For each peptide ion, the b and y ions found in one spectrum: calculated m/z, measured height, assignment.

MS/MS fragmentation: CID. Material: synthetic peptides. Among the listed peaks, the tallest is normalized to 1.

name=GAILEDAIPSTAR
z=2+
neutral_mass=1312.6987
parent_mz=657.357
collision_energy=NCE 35
peak,m/z,intensité,attribution
1,242.150,0.020,b3
2,355.234,0.020,b4
3,434.236,0.020,y4
4,484.277,0.040,b5
5,531.289,1.000,y5
6,536.785,0.020,y10²⁺
7,593.327,0.020,y11²⁺
8,599.304,0.030,b6
9,644.373,0.120,y6
10,670.341,0.090,b7
11,715.410,0.040,y7
12,783.425,0.730,b8
13,830.437,0.090,y8
14,880.477,0.020,b9
15,959.479,0.090,y9
16,1072.563,0.020,y10

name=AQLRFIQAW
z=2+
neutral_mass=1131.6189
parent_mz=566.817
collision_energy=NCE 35
peak,m/z,intensité,attribution
1,200.103,0.050,b2
2,205.097,0.330,y1
3,276.134,0.460,y2
4,313.187,0.030,b3
5,404.193,0.200,y3
6,429.253,0.090,b7²⁺
7,464.772,0.580,b8²⁺
8,469.288,0.100,b4
9,517.277,0.030,y4
10,616.357,0.060,b5
11,664.345,0.050,y5
12,729.441,0.520,b6
13,820.446,0.080,y6
14,857.499,0.820,b7
15,928.536,1.000,b8
16,933.531,0.130,y7

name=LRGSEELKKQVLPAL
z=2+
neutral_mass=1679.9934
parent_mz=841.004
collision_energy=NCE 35
peak,m/z,intensité,attribution
1,300.192,0.100,y3
2,413.276,0.040,y4
3,512.344,0.010,y5
4,543.289,0.030,b5
5,585.336,0.030,b10²⁺
6,634.870,0.080,b11²⁺
7,672.331,0.060,b6
8,677.901,0.080,y12²⁺
9,691.412,1.000,b12²⁺
10,739.938,0.100,b13²⁺
11,768.498,0.050,y7
12,775.457,0.270,b14²⁺
13,784.462,0.050,y14²⁺
14,785.415,0.080,b7
15,896.593,0.020,y8
16,913.510,0.110,b8
17,1009.677,0.030,y9
18,1041.605,0.090,b9
19,1169.664,0.030,b10
20,1268.732,0.080,b11
21,1381.816,0.340,b12
22,1411.816,0.010,y13

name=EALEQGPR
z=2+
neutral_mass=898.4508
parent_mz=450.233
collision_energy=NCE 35
peak,m/z,intensité,attribution
1,175.119,0.020,y1
2,201.087,0.050,b2
3,272.172,0.190,y2
4,293.651,0.050,y5²⁺
5,314.171,0.030,b3
6,329.193,1.000,y3
7,350.193,0.250,y6²⁺
8,443.214,0.030,b4
9,457.252,0.630,y4
10,571.272,0.030,b5
11,586.294,0.360,y5
12,628.294,0.010,b6
13,699.378,0.120,y6

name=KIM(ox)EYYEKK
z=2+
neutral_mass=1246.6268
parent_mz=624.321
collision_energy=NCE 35
peak,m/z,intensité,attribution
1,242.186,0.048,b2
2,275.208,0.310,y2
3,389.222,0.024,b3
4,404.250,0.048,y3
5,503.731,0.095,y7²⁺
6,518.264,0.119,b4
7,551.268,0.190,b8²⁺
8,560.273,1.000,y8²⁺
9,567.314,0.143,y4
10,681.328,0.071,b5
11,730.377,0.190,y5
12,844.391,0.143,b6
13,859.420,0.143,y6
14,973.434,0.786,b7
15,1006.455,0.310,y7
16,1101.529,0.571,b8
17,1119.539,0.262,y8

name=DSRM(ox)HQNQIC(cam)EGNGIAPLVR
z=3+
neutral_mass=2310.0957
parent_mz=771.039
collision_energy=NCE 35
peak,m/z,intensité,attribution
1,253.605,0.117,b4²⁺
2,278.184,0.017,y5²⁺
3,359.167,0.067,b3
4,363.237,0.017,y7²⁺
5,386.164,0.083,b6²⁺
6,387.271,0.033,y3
7,443.185,0.100,b7²⁺
8,484.324,0.633,y4
9,506.203,0.100,b4
10,507.215,0.533,b8²⁺
11,513.291,0.017,y10²⁺
12,555.361,1.000,y5
13,563.757,0.700,b9²⁺
14,593.306,0.117,y11²⁺
15,643.262,0.800,b5
16,649.848,0.100,y12²⁺
17,668.445,0.317,y6
18,708.293,0.783,b11²⁺
19,713.877,0.133,y13²⁺
20,725.467,0.717,y7
21,736.804,0.417,b12²⁺
22,771.320,0.017,b6
23,793.825,0.383,b13²⁺
24,822.336,0.533,b14²⁺
25,834.928,0.133,y15²⁺
26,839.510,0.283,y8
27,878.878,0.767,b15²⁺
28,885.363,0.100,b7
29,896.531,0.733,y9
30,903.457,0.167,y16²⁺
31,914.397,0.500,b16²⁺
32,962.923,0.033,b17²⁺
33,976.975,0.033,y17²⁺
34,1013.422,0.117,b8
35,1019.465,0.083,b18²⁺
36,1025.574,0.417,y10
37,1055.026,0.383,y18²⁺
38,1068.999,0.067,b19²⁺
39,1126.506,0.133,b9
40,1185.604,0.650,y11
41,1298.688,0.133,y12

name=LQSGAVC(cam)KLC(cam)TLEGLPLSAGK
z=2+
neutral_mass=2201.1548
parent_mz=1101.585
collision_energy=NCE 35
peak,m/z,intensité,attribution
1,329.182,0.010,b3
2,362.203,0.080,y4
3,457.241,0.030,b5
4,475.287,0.040,y5
5,492.790,0.010,y10²⁺
6,556.309,0.050,b6
7,559.278,0.010,b10²⁺
8,572.340,1.000,y6
9,609.802,0.010,b11²⁺
10,685.424,0.090,y7
11,716.340,0.070,b7
12,742.446,0.330,y8
13,743.919,0.170,y14²⁺
14,759.376,0.020,b14²⁺
15,815.918,0.020,b15²⁺
16,823.934,0.060,y15²⁺
17,844.435,0.080,b8
18,864.445,0.020,b16²⁺
19,871.488,0.250,y9
20,873.468,0.090,y16²⁺
21,920.987,0.030,b17²⁺
22,937.497,0.160,y18²⁺
23,957.519,0.270,b9
24,964.503,0.030,b18²⁺
25,981.013,0.370,y19²⁺
26,984.572,0.170,y10
27,1000.021,0.010,b19²⁺
28,1028.532,0.040,b20²⁺
29,1045.043,0.040,y20²⁺
30,1085.620,0.200,y11
31,1117.549,0.060,b10
32,1218.597,0.070,b11
33,1245.651,0.350,y12
34,1331.681,0.130,b12
35,1358.735,0.350,y13
36,1460.724,0.220,b13
37,1486.830,0.130,y14
38,1517.745,0.090,b14
39,1630.829,0.700,b15
40,1646.860,0.220,y15
41,1745.929,0.050,y16
42,1840.966,0.070,b17
43,1873.987,0.020,y18
44,1927.998,0.020,b18
45,1961.019,0.040,y19
46,1999.035,0.020,b19